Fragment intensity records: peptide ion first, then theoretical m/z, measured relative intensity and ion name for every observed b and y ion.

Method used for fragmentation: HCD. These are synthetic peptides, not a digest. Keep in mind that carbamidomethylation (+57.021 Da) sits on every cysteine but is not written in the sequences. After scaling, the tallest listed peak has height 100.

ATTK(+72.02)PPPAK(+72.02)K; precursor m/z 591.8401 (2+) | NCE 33
mz=147.113, h=3, assignment=y1
mz=173.092, h=5, assignment=b2
mz=274.140, h=1, assignment=b3
mz=306.689, h=2, assignment=y5(2+)
mz=347.229, h=3, assignment=y2
mz=355.216, h=7, assignment=y6(2+)
mz=418.266, h=1, assignment=y3
mz=455.274, h=3, assignment=y7(2+)
mz=474.256, h=1, assignment=b4
mz=515.319, h=10, assignment=y4
mz=612.372, h=27, assignment=y5
mz=668.361, h=1, assignment=b6
mz=709.424, h=100, assignment=y6
mz=909.540, h=4, assignment=y7
mz=1010.588, h=2, assignment=y8

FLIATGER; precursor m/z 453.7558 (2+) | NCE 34
mz=175.119, h=71, assignment=y1
mz=261.160, h=28, assignment=b2
mz=361.183, h=7, assignment=y3
mz=374.244, h=2, assignment=b3
mz=462.231, h=22, assignment=y4
mz=533.268, h=61, assignment=y5
mz=646.352, h=100, assignment=y6
mz=759.436, h=12, assignment=y7

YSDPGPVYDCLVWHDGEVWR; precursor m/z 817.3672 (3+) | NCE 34
mz=175.119, h=32, assignment=y1
mz=251.103, h=12, assignment=b2
mz=361.198, h=10, assignment=y2
mz=366.130, h=10, assignment=b3
mz=449.712, h=15, assignment=y7(2+)
mz=460.267, h=16, assignment=y3
mz=520.204, h=6, assignment=b5
mz=542.752, h=10, assignment=y8(2+)
mz=646.331, h=55, assignment=y5
mz=648.828, h=5, assignment=y10(2+)
mz=728.843, h=6, assignment=y11(2+)
mz=761.358, h=46, assignment=y6
mz=786.357, h=10, assignment=y12(2+)
mz=867.888, h=31, assignment=y13(2+)
mz=898.417, h=58, assignment=y7
mz=917.422, h=8, assignment=y14(2+)
mz=965.949, h=18, assignment=y15(2+)
mz=994.460, h=16, assignment=y16(2+)
mz=1042.986, h=20, assignment=y17(2+)
mz=1084.496, h=100, assignment=y8
mz=1183.564, h=32, assignment=y9
mz=1296.648, h=13, assignment=y10
mz=1456.679, h=11, assignment=y11
mz=1571.706, h=15, assignment=y12
mz=1734.769, h=15, assignment=y13

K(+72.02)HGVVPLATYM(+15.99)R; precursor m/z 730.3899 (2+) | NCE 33
mz=175.119, h=14, assignment=y1
mz=322.154, h=4, assignment=y2
mz=338.182, h=100, assignment=b2
mz=395.204, h=25, assignment=b3
mz=494.272, h=22, assignment=b4
mz=593.341, h=20, assignment=b5
mz=630.332, h=3, assignment=y11(2+)
mz=867.439, h=17, assignment=y7
mz=966.508, h=8, assignment=y8
mz=1122.598, h=10, assignment=y10

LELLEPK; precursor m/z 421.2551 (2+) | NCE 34
mz=147.113, h=20, assignment=y1
mz=243.134, h=34, assignment=b2
mz=243.650, h=2, assignment=y4(2+)
mz=244.166, h=100, assignment=y2
mz=356.218, h=8, assignment=b3
mz=373.208, h=4, assignment=y3
mz=486.292, h=6, assignment=y4
mz=599.376, h=20, assignment=y5
mz=728.419, h=11, assignment=y6

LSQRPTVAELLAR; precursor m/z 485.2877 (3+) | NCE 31
mz=175.119, h=18, assignment=y1
mz=201.123, h=4, assignment=b2
mz=246.156, h=6, assignment=y2
mz=301.187, h=4, assignment=y5(2+)
mz=329.182, h=1, assignment=b3
mz=342.195, h=4, assignment=b6(2+)
mz=359.240, h=10, assignment=y3
mz=391.730, h=3, assignment=b7(2+)
mz=472.324, h=7, assignment=y4
mz=485.283, h=100, assignment=b4
mz=485.290, h=100, assignment=y9(2+)
mz=491.769, h=1, assignment=b9(2+)
mz=548.311, h=5, assignment=b10(2+)
mz=563.341, h=1, assignment=y10(2+)
mz=601.367, h=6, assignment=y5
mz=627.370, h=11, assignment=y11(2+)
mz=640.372, h=1, assignment=b12(2+)
mz=670.886, h=19, assignment=y12(2+)
mz=672.404, h=8, assignment=y6
mz=683.383, h=3, assignment=b6
mz=771.472, h=1, assignment=y7
mz=782.452, h=3, assignment=b7
mz=853.489, h=1, assignment=b8
mz=872.520, h=1, assignment=y8
mz=969.573, h=2, assignment=y9
mz=982.532, h=1, assignment=b9
mz=1095.616, h=1, assignment=b10

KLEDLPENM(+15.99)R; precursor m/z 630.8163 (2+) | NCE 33
mz=175.119, h=52, assignment=y1
mz=242.186, h=25, assignment=b2
mz=331.650, h=4, assignment=y5(2+)
mz=371.229, h=23, assignment=b3
mz=436.197, h=14, assignment=y3
mz=486.256, h=33, assignment=b4
mz=543.760, h=6, assignment=b9(2+)
mz=565.240, h=4, assignment=y4
mz=662.293, h=100, assignment=y5
mz=775.377, h=46, assignment=y6
mz=825.435, h=5, assignment=b7
mz=890.404, h=41, assignment=y7
mz=1019.446, h=84, assignment=y8
mz=1086.514, h=4, assignment=b9
mz=1132.530, h=46, assignment=y9

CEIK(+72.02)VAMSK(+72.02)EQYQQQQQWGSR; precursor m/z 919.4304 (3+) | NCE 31
mz=175.119, h=46, assignment=y1
mz=262.151, h=26, assignment=y2
mz=317.159, h=7, assignment=y5(2+)
mz=319.172, h=100, assignment=y3
mz=445.217, h=5, assignment=y7(2+)
mz=505.252, h=66, assignment=y4
mz=509.247, h=12, assignment=y8(2+)
mz=573.276, h=16, assignment=y9(2+)
mz=603.281, h=1, assignment=b4
mz=633.310, h=26, assignment=y5
mz=654.808, h=2, assignment=y10(2+)
mz=702.349, h=7, assignment=b5
mz=718.837, h=2, assignment=y11(2+)
mz=724.842, h=2, assignment=b11(2+)
mz=761.369, h=48, assignment=y6
mz=783.358, h=4, assignment=y12(2+)
mz=889.427, h=83, assignment=y7
mz=904.427, h=6, assignment=b7
mz=926.932, h=4, assignment=y14(2+)
mz=991.459, h=4, assignment=b8
mz=992.453, h=2, assignment=y15(2+)
mz=1017.486, h=72, assignment=y8
mz=1077.505, h=14, assignment=y17(2+)
mz=1145.545, h=13, assignment=y9
mz=1308.608, h=13, assignment=y10
mz=1320.617, h=2, assignment=b10
mz=1436.667, h=9, assignment=y11
mz=1448.676, h=5, assignment=b11
mz=1565.709, h=12, assignment=y12
mz=1852.857, h=2, assignment=y14

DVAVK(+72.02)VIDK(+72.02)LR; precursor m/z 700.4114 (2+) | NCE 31
mz=175.119, h=72, assignment=y1
mz=215.103, h=88, assignment=b2
mz=286.140, h=93, assignment=b3
mz=288.203, h=17, assignment=y2
mz=385.208, h=23, assignment=b4
mz=488.319, h=22, assignment=y3
mz=508.311, h=8, assignment=y7(2+)
mz=557.845, h=1, assignment=y8(2+)
mz=585.324, h=12, assignment=b5
mz=593.364, h=2, assignment=y9(2+)
mz=603.346, h=32, assignment=y4
mz=684.393, h=5, assignment=b6
mz=716.430, h=77, assignment=y5
mz=797.477, h=1, assignment=b7
mz=815.499, h=98, assignment=y6
mz=912.504, h=2, assignment=b8
mz=1015.615, h=100, assignment=y7
mz=1112.620, h=3, assignment=b9
mz=1114.683, h=33, assignment=y8
mz=1185.720, h=13, assignment=y9
mz=1225.704, h=2, assignment=b10

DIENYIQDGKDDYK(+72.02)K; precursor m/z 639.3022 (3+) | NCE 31
mz=147.113, h=97, assignment=y1
mz=174.118, h=3, assignment=y2(2+)
mz=229.118, h=100, assignment=b2
mz=347.229, h=26, assignment=y2
mz=370.677, h=4, assignment=y5(2+)
mz=434.724, h=3, assignment=y6(2+)
mz=463.235, h=16, assignment=y7(2+)
mz=472.204, h=8, assignment=b4
mz=510.292, h=43, assignment=y3
mz=520.748, h=16, assignment=y8(2+)
mz=584.778, h=12, assignment=y9(2+)
mz=588.780, h=11, assignment=b10(2+)
mz=625.319, h=26, assignment=y4
mz=635.267, h=24, assignment=b5
mz=641.320, h=30, assignment=y10(2+)
mz=703.807, h=3, assignment=b12(2+)
mz=722.851, h=25, assignment=y11(2+)
mz=740.346, h=23, assignment=y5
mz=748.351, h=2, assignment=b6
mz=779.873, h=42, assignment=y12(2+)
mz=844.394, h=71, assignment=y13(2+)
mz=868.441, h=16, assignment=y6
mz=885.397, h=1, assignment=b14(2+)
mz=925.463, h=25, assignment=y7
mz=1168.548, h=27, assignment=y9
mz=1281.632, h=9, assignment=y10

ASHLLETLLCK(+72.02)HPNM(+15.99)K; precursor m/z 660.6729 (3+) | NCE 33
mz=147.113, h=81, assignment=y1
mz=294.148, h=16, assignment=y2
mz=296.135, h=99, assignment=b3
mz=321.655, h=19, assignment=y5(2+)
mz=326.177, h=15, assignment=b6(2+)
mz=408.191, h=21, assignment=y3
mz=409.219, h=35, assignment=b4
mz=505.244, h=100, assignment=y4
mz=522.303, h=22, assignment=b5
mz=642.303, h=58, assignment=y5
mz=651.346, h=22, assignment=b6
mz=752.394, h=43, assignment=b7
mz=842.419, h=20, assignment=y6
mz=978.562, h=19, assignment=b9
mz=1138.593, h=26, assignment=b10

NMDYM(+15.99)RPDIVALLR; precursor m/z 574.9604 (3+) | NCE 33
mz=175.119, h=47, assignment=y1
mz=246.091, h=13, assignment=b2
mz=288.203, h=9, assignment=y2
mz=361.118, h=4, assignment=b3
mz=400.255, h=6, assignment=y7(2+)
mz=401.287, h=9, assignment=y3
mz=472.324, h=35, assignment=y4
mz=526.832, h=11, assignment=y9(2+)
mz=571.393, h=21, assignment=y5
mz=600.350, h=15, assignment=y10(2+)
mz=681.882, h=54, assignment=y11(2+)
mz=684.477, h=19, assignment=y6
mz=739.395, h=100, assignment=y12(2+)
mz=804.915, h=10, assignment=y13(2+)
mz=896.556, h=25, assignment=y8

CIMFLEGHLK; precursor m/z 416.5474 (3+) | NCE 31
mz=147.113, h=50, assignment=y1
mz=199.132, h=4, assignment=y3(2+)
mz=227.642, h=18, assignment=y4(2+)
mz=260.197, h=41, assignment=y2
mz=274.122, h=91, assignment=b2
mz=292.164, h=2, assignment=y5(2+)
mz=348.706, h=13, assignment=y6(2+)
mz=397.256, h=11, assignment=y3
mz=405.162, h=63, assignment=b3
mz=422.240, h=15, assignment=y7(2+)
mz=454.277, h=70, assignment=y4
mz=487.760, h=8, assignment=y8(2+)
mz=552.231, h=21, assignment=b4
mz=583.320, h=100, assignment=y5
mz=665.315, h=3, assignment=b5
mz=696.404, h=56, assignment=y6
mz=843.472, h=40, assignment=y7
mz=974.513, h=3, assignment=y8